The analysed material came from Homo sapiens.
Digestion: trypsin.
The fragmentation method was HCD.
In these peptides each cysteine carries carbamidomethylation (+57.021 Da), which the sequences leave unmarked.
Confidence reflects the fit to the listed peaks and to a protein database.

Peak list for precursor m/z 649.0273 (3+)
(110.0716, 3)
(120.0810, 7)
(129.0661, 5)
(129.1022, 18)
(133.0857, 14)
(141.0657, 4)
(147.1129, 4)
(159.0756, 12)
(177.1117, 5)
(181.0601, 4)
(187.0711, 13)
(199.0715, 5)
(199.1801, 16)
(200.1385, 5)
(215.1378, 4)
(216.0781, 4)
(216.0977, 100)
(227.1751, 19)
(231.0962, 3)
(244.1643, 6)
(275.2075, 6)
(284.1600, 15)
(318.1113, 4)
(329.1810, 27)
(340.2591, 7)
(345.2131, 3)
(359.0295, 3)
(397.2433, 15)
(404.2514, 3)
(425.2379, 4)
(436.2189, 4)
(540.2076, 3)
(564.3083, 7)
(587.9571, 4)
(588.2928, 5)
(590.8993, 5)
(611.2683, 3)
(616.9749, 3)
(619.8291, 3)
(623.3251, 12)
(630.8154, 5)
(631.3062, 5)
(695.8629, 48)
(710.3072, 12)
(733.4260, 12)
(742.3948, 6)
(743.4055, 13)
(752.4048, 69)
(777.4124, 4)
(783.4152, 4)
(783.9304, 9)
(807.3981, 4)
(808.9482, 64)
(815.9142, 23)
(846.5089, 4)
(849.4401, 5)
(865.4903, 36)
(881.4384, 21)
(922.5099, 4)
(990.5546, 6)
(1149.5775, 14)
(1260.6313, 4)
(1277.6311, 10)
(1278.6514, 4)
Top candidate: TNILLIQDEKEMLEKK 99%
Formula: C85H149N21O28S | Calculated monoisotopic mass: 1944.0602 Da | Mass error: -0.0 ppm | Matched intensity: 62% | Backbone bonds with an ion: 11 of 15 | Residues the ladder does not order: D8-K10, E11-L13
Labelled peaks:
- 129.1022: y1-H2O
- 147.1129: y1
- 199.0715: b2-NH3
- 199.1801: IL-CO internal
- 216.0977: b2
- 227.1751: IL internal
- 275.2075: y2
- 329.1810: b3
- 340.2591: ILL internal
- 404.2514: y3
- 425.2379: b4-NH3
- 630.8154: y10-NH3++
- 695.8629: y11++
- 743.4055: y12-H2O++
- 752.4048: y12++
- 777.4124: y6
- 808.9482: y13++
- 865.4903: y14++
- 922.5099: y15++
- 1149.5775: y9
- 1277.6311: y10